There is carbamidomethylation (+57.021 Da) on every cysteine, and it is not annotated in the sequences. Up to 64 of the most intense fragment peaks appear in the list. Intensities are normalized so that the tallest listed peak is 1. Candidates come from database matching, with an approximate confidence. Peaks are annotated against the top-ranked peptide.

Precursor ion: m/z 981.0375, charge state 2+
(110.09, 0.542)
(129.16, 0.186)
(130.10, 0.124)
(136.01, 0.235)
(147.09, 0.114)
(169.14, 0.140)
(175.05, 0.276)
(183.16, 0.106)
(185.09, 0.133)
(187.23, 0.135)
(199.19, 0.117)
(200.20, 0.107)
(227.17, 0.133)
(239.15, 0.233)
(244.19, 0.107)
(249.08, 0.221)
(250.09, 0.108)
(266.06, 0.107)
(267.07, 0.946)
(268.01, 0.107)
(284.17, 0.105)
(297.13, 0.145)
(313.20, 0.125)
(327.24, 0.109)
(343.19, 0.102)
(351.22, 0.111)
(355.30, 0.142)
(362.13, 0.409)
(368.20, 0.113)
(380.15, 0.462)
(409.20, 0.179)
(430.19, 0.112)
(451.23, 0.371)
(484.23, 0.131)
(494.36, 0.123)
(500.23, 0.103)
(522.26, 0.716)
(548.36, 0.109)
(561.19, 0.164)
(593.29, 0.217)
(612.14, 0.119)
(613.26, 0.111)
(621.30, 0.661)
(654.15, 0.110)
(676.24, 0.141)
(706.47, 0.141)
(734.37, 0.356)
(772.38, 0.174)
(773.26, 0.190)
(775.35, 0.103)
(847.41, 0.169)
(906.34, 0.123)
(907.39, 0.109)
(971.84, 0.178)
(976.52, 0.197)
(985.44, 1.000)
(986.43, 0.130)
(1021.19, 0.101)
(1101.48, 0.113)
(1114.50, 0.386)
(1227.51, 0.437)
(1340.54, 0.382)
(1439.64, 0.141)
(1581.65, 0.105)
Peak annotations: y1+ +R at 175.05, y6+ at 548.36, y7+ +Q at 676.24, y8+ +V at 775.35, y10+ +PI at 985.44, y11+ +E at 1114.50, y12+ +L at 1227.51, y13+ +I at 1340.54, y14+ +V at 1439.64, b2+ +HE at 267.07, b3+ +I at 380.15, b4+ +A at 451.23, b5+ +A at 522.26, b6+ +V at 621.30, b7+ +I at 734.37, b8+ +L at 847.41, b9+ +E at 976.52, b2-H2O+ at 249.08, b3-H2O+ at 362.13, a2+ at 239.15, a6+ at 593.29, a7+ at 706.47, p-H2O++ at 971.84, y10+ 13C at 986.43
Suggested sequence: HEIAAVILEPIVQGAGGMR (confidence 0.99)
Modified residues: none
Elemental formula: C86H145N25O25S
Calculated monoisotopic mass: 1960.0564 Da
Intensity explained: 60%
Bonds covered: 12 of 18
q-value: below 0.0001
Neutral mass: 1960.060 Da
Order not fixed by the main ion series: H1-E2, P10-I11, G14-M18

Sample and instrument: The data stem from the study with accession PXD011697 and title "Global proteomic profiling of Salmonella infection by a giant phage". Sample: Salmonella phage SPN3US. Conditions of this sample: material: cells; medium: M9CA medium with glucose. Peptides were generated by digestion with trypsin. Acquired on Orbitrap Fusion Lumos. Fragment tolerance: 0.5 m/z.